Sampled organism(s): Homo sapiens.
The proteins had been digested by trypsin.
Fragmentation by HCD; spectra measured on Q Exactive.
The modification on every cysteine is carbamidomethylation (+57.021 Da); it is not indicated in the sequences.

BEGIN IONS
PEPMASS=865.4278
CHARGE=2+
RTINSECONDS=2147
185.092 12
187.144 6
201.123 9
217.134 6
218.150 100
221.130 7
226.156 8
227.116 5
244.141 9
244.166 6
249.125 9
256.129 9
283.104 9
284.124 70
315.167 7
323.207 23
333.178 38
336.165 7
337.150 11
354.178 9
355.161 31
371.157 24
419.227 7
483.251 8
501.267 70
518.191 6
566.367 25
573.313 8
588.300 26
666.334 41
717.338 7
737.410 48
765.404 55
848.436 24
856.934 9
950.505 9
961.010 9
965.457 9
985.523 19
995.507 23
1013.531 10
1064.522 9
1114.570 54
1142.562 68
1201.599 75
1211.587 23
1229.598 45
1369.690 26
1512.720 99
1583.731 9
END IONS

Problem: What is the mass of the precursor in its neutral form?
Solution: Neutral mass = 2 × (m/z − 1.00728) = 1728.841 Da.

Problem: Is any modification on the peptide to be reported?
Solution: No modifications to list.

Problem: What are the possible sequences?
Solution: SRGFAFVTFESPADAK
Certainty: confident, 99%
Alternatives: none found

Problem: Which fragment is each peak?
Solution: 185.092 internal SP | 201.123 y2-NH3 | 218.150 y2 | 221.130 internal TF-CO | 227.116 b2-NH3 | 244.141 b2 | 249.125 internal TF | 256.129 internal SPA | 284.124 internal PAD | 315.167 y3-H2O | 333.178 y3 | 355.161 internal PADA | 371.157 internal SPAD | 419.227 internal AFVT | 483.251 y5-H2O | 501.267 y5 | 588.300 y6 | 666.334 b6 | 717.338 y7 | 737.410 a7 | 765.404 b7 | 848.436 b8-H2O | 856.934 precursor-NH3²⁺ | 965.457 y9 | 985.523 a9 | 995.507 b9-H2O | 1013.531 b9 | 1064.522 y10 | 1114.570 a10 | 1142.562 b10 | 1201.599 a11 | 1211.587 y11 | 1229.598 b11 | 1512.720 b14 | 1583.731 b15

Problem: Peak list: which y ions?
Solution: y2, y3, y5, y6, y7, y9, y10 and y11.